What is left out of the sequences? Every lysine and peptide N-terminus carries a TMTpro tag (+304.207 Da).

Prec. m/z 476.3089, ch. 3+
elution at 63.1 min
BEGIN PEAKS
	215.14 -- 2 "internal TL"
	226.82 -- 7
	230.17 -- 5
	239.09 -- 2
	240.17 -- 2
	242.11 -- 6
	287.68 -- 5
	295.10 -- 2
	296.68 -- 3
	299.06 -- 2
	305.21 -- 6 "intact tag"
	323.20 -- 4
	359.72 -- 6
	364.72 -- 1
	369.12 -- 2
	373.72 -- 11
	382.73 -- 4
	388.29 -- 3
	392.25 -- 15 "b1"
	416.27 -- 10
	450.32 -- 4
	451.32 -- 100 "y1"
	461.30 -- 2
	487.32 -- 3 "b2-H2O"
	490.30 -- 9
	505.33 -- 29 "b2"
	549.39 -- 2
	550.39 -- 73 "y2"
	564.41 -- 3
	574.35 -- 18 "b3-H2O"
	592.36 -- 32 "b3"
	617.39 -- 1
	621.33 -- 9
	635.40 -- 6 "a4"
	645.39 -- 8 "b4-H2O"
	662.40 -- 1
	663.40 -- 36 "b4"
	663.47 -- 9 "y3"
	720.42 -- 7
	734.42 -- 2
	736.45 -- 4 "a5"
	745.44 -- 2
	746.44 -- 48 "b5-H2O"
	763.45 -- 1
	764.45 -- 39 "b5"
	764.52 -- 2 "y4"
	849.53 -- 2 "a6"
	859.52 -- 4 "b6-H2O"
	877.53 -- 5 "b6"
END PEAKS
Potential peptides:
1. SISATLVK | 0.99
Monoisotopic mass: 1425.9052 Da
Cleavages seen: 7 of 7
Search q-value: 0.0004
Protein: Elongation factor Ts (tsf, P61331)

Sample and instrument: The sample was taken from Bdellovibrio bacteriovorus HD100. Recorded for this sample: strain: HD100 and K-12 MG1655; material: cell pellet; genotype: wild type; medium: Ca/HEPES buffer. The proteins underwent trypsin digestion. The mass spectrometer used for acquisition was Orbitrap Fusion Lumos.